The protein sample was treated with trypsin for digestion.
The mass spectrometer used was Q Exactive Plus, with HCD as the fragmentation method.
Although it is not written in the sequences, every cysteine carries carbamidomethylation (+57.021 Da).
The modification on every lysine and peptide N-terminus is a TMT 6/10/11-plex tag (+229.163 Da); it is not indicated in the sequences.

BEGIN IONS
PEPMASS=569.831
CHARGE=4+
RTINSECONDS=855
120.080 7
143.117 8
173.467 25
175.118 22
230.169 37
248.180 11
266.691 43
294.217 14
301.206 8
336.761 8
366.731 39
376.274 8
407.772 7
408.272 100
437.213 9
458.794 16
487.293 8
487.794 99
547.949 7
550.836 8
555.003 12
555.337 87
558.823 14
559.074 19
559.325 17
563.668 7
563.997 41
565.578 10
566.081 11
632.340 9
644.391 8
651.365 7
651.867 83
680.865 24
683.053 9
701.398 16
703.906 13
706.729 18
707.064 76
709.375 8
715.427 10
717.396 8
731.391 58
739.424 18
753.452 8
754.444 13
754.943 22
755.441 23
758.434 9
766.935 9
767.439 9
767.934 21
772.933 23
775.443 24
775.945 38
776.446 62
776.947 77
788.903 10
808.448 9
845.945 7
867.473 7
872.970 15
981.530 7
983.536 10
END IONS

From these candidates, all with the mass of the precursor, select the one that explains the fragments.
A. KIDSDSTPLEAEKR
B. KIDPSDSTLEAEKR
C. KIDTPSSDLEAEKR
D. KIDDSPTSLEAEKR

C
b and y ions matched to peaks: 13 for A, 13 for B, 17 for C and 13 for D.

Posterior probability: 99%
Peak labels:
* 175.118 = y1
* 266.691 = y2^2
* 366.731 = y4^2
* 487.794 = y6^2
* 632.340 = y9^2
* 680.865 = y10^2
* 731.391 = y11^2
* 788.903 = y12^2
* 294.217 = b1^2
* 408.272 = b3^2
* 458.794 = b4^2
* 550.836 = b6^2
* 651.867 = b8^2
* 772.933 = b10^2
* 808.448 = b11^2
* 872.970 = b12^2
* 701.398 = b13^3
* 644.391 = y3-NH3
* 715.427 = y4-NH3
* 565.578 = prec-NH3^4
* 230.169 = intact tag